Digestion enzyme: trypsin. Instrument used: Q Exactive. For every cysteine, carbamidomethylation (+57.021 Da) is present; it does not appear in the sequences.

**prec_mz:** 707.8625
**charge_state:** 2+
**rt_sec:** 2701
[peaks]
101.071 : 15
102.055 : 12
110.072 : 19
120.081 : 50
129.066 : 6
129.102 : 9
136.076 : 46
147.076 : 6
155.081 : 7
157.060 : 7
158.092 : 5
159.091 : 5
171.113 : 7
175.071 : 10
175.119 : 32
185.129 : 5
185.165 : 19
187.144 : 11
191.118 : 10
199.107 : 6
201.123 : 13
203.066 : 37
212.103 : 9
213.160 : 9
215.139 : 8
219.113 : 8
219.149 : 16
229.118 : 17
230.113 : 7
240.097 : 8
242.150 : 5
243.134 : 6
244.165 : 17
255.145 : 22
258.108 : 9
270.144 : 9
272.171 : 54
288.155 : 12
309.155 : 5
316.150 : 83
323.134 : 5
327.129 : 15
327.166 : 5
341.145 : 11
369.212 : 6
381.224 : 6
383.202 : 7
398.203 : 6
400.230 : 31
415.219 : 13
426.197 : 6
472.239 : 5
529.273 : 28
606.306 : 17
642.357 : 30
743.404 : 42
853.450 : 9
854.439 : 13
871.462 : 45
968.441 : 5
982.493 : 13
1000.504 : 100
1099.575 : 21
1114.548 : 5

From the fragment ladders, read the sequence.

The precursor m/z of 707.8625 at charge 2+ translates to a neutral mass of 1413.710 Da.

The y-ion series, read from the C-terminus, with a start of 19.018 (water plus a proton):
y1 175.119: +156.101 = R
y2 272.171: +97.052 = P
y3 400.230: +128.059 = Q
y4 529.273: +129.043 = E
y5 642.357: +113.084 = L/I
y6 743.404: +101.047 = T
y7 871.462: +128.058 = Q
y8 1000.504: +129.042 = E
y9 1099.575: +99.071 = V
Step from the final y ion to the whole peptide (MH+): 315.14 = a stretch of undetermined residues

The b ions, taken from the N-terminus, build up from a proton (1.007):
b2 203.066: +202.059 = a gap that fits A + M, or D + S (order open)
b3 316.150: +113.084 = L/I
b4 415.219: +99.069 = V

These steps get as far as <gap 202.059>LVEQTLEQPR, leaving the gaps open. Read L as L or I.

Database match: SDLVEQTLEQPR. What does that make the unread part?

202.059 Da is SD, whose residues add up to 202.059.
The peptide's calculated mass is 1413.710 Da.

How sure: almost certain, 99%
Peaks accounted for:
175.119	y1+
272.171	y2+
400.230	y3+
529.273	y4+
642.357	y5+
743.404	y6+
871.462	y7+
1000.504	y8+
1099.575	y9+
203.066	b2+
316.150	b3+
415.219	b4+
158.092	y1-NH3+
255.145	y2-NH3+
383.202	y3-NH3+
853.450	y7-H2O+
854.439	y7-NH3+
982.493	y8-H2O+
175.071	a2+
288.155	a3+
185.165	int LV-CO
187.144	int TL-CO
201.123	int DL-CO
212.103	int QT-H2O
213.160	int LV
215.139	int TL
229.118	int DL
230.113	int QT
240.097	int EQ-H2O
243.134	int LE
258.108	int EQ
472.239	int EQTL
101.071	immonium Q
102.055	immonium E